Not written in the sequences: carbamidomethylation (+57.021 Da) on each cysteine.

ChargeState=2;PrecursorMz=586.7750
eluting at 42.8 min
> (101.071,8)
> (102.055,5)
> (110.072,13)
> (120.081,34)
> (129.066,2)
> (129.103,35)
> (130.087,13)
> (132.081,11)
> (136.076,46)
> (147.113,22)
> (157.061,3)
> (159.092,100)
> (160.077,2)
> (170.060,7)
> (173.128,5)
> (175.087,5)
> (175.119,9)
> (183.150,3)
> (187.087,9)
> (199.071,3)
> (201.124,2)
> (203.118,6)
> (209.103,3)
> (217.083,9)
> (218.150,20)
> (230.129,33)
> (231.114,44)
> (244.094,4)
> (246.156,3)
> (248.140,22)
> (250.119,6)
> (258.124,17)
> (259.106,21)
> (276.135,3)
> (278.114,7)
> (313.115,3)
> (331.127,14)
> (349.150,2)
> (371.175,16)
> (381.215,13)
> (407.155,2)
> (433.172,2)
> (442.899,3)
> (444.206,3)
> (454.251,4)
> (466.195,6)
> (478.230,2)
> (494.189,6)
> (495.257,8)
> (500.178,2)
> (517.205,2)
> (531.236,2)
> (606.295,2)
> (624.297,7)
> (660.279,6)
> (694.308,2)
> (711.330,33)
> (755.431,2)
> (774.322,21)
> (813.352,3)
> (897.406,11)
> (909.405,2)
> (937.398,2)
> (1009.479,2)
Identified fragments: 147.11 is y1, 218.15 is y2, 381.22 is y3, 495.26 is y4, 624.30 is y5, 711.33 is y6, 897.41 is y7, 276.14 is b2, 129.10 is y1-H2O, 130.09 is y1-NH3, 201.12 is y2-NH3, 478.23 is y4-NH3, 606.30 is y5-H2O, 694.31 is y6-NH3, 258.12 is b2-H2O, 259.11 is b2-NH3, 444.21 is b3-H2O, 531.24 is b4-H2O, 660.28 is b5-H2O, 774.32 is b6-H2O, 101.07 is a1, 248.14 is a2, 199.07 is SE-H2O internal, 217.08 is SE internal, 244.09 is EN internal, 250.12 is NY-CO internal, 278.11 is NY internal, 313.12 is SEN-H2O internal, 331.13 is SEN internal, 349.15 is NYA internal, 407.16 is ENY internal, 494.19 is SENY internal, 517.21 is WSEN internal, 102.06 is imm(E), 120.08 is imm(F), 136.08 is imm(Y), 159.09 is imm(W)
Candidate peptides:
* QFWSENYAK	almost certain
Modifications: none
Monoisotopic mass: 1171.5298 Da
Mass error: +4.8 ppm
Intensity explained: 72%
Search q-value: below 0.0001
From protein: CheR methyltransferase, SAM binding domain protein (cheR, A0A0B7GXL6)
Location: 267-275
Measured neutral mass: 1171.535 Da
Residues whose order the peaks leave open: Q1-F2

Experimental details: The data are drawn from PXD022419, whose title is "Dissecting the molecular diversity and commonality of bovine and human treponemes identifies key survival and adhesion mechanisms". Experimental condition: material: cell pellet. Protease used: trypsin. MS instrument: Q Exactive.